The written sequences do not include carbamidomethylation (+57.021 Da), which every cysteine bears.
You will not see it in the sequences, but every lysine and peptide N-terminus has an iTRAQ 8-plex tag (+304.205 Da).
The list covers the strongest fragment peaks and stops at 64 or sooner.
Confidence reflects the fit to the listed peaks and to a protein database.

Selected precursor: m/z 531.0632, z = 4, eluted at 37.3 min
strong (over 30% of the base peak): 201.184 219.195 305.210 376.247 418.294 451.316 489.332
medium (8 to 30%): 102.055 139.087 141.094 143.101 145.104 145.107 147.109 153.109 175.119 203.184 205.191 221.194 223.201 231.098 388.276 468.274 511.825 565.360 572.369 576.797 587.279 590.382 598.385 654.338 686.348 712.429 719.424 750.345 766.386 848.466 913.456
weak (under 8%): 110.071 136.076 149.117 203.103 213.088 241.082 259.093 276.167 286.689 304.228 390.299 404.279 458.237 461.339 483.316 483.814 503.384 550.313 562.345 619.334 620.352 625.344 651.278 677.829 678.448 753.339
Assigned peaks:
y1 451.316
y2 598.385
y3 712.429
y6+++ 468.274
b1 376.247
b2 489.332
b3 590.382
b4 719.424
b5 848.466
b3-H2O 572.369
a2 461.339
immonium E 102.055
intact tag 305.210
Interpretation: AITEEEKNFK
Confidence in the match: 99%
Mods: only the fixed ones
Calculated monoisotopic mass: 2120.2245 Da
Explained intensity: 36%
Observed mass: 2120.224 Da
Stretches of unproven order: E6-K7

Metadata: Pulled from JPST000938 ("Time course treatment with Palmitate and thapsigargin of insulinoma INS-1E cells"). In terms of species, the sample is from Rattus rattus. Conditions of this sample: material: INS-1E insulinoma cells; strain: INS-1E. Protein digestion was performed with trypsin. The peptide ions were fragmented by HCD; the mass spectrometer was LTQ Orbitrap Velos.